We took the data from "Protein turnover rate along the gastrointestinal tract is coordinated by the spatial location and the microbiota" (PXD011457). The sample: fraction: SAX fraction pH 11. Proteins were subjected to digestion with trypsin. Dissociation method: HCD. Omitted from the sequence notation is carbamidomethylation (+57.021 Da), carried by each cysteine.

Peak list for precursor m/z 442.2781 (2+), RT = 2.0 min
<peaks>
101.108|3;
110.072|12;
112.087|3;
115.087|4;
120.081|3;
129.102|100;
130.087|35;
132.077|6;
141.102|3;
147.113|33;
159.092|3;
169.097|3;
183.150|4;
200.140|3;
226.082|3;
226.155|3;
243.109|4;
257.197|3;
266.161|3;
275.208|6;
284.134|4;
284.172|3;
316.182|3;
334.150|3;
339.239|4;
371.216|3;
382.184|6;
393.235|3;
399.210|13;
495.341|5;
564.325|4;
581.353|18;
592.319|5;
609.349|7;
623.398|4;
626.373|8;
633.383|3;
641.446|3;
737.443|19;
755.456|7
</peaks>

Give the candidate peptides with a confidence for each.
NQRPIKK (prob. 98%)

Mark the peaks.
m/z 101.108: immonium K
m/z 112.087: immonium R-NH3
m/z 129.102: y1-H2O
m/z 130.087: y1-NH3
m/z 147.113: y1
m/z 226.082: b2-NH3
m/z 243.109: b2
m/z 257.197: y2-H2O
m/z 275.208: y2
m/z 339.239: internal PIK
m/z 371.216: a3
m/z 382.184: b3-NH3
m/z 399.210: b3
m/z 495.341: internal RPIK
m/z 581.353: a5
m/z 592.319: b5-NH3
m/z 609.349: b5
m/z 641.446: y5
m/z 737.443: b6